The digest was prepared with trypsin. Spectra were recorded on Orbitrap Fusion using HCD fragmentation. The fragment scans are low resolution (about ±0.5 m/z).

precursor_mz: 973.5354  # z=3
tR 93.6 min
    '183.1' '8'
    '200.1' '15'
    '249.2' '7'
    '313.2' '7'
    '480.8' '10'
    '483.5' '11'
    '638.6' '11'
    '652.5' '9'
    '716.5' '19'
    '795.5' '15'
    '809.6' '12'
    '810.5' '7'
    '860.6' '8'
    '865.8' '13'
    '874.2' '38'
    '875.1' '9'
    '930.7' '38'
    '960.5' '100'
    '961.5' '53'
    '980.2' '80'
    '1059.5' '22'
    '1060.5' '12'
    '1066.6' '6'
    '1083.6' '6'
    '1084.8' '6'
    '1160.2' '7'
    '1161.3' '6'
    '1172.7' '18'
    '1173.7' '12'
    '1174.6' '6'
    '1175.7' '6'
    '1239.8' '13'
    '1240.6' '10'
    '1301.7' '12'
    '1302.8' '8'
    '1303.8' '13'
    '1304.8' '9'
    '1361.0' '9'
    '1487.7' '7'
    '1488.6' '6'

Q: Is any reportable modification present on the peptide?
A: No, nothing to report.

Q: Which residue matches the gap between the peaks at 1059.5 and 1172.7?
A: Gap: 113.2 | Match: leucine or isoleucine (L/I) | Residue mass: 113.1

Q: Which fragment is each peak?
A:
- b2-NH3, 183.1
- b2, 200.1
- b3, 313.2
- y8^2+, 480.8
- b9^2+, 483.5
- b12^2+, 652.5
- b13^2+, 716.5
- b14^2+, 809.6
- b15^2+, 874.2
- b16^2+, 930.7
- y8, 960.5
- y8 isotope, 961.5
- b17^2+, 980.2
- y9, 1059.5
- y9 isotope, 1060.5
- y18^2+, 1083.6
- y10, 1172.7
- y10 isotope, 1173.7
- b11, 1175.7
- y21^2+, 1239.8
- y11, 1301.7
- y11 isotope, 1302.8
- y22^2+ or b12, 1303.8
- y12, 1487.7
- y12 isotope, 1488.6

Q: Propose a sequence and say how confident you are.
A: AQLKGVRPDPLQQWELVPIEVFEAR - 99%

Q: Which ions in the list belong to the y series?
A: y8, y9, y10, y11, y12, y18 and y21.

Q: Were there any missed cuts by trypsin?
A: Yes, 1: after K4.

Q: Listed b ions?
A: b2, b3, b9, b11, b12, b13, b14, b15, b16 and b17.

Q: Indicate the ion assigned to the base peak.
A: The peak at m/z 960.5 comes from y8, that is, the last 8 residues (PIEVFEAR), charge 1+.